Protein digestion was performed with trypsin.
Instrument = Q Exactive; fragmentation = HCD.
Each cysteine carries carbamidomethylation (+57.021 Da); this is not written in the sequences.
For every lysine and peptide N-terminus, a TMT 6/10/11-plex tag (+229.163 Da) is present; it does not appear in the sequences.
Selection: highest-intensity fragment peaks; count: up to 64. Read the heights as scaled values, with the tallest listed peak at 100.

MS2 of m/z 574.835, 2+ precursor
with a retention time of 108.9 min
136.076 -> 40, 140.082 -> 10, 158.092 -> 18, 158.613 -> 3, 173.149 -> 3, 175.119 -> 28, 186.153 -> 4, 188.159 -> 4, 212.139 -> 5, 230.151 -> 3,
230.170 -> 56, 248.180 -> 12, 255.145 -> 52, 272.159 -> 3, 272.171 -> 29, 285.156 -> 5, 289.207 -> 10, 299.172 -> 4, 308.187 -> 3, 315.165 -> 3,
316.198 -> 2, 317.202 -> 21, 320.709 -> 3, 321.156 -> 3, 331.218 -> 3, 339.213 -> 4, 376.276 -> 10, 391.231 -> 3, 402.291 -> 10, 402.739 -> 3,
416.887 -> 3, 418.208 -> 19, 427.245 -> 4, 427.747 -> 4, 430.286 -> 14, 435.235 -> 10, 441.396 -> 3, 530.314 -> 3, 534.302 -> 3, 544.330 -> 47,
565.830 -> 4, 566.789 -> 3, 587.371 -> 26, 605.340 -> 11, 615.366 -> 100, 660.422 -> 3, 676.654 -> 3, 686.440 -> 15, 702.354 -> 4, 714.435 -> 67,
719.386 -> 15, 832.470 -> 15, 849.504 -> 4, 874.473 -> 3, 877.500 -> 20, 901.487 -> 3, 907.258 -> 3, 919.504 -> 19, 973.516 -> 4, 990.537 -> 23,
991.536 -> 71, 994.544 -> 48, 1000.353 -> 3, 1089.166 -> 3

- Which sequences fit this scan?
  * SLNAVYPR | 0.99

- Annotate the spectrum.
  {"615.366": "b4", "714.435": "b5", "230.170": "whole tag", "255.145": "y2-NH3", "544.330": "b3", "136.076": "imm(Y)", "272.171": "y2", "175.119": "y1", "587.371": "a4", "317.202": "b1", "877.500": "b6", "418.208": "y3-NH3", "158.092": "y1-NH3", "719.386": "y6", "832.470": "y7", "686.440": "a5", "430.286": "b2", "605.340": "y5", "289.207": "a1", "402.291": "a2", "435.235": "y3", "285.156": "int. NAV", "702.354": "y6-NH3", "849.504": "a6", "565.830": "p-H2O(2+)", "299.172": "int. LNA", "534.302": "y4"}

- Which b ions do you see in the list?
  b1, b2, b3, b4, b5 and b6.

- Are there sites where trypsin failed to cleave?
  Missed sites: 0.

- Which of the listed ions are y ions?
  y1, y2, y3, y4, y5, y6 and y7.

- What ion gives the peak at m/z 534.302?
  The ion at m/z 534.302 is y4, corresponding to the last 4 residues (VYPR), charge 1+.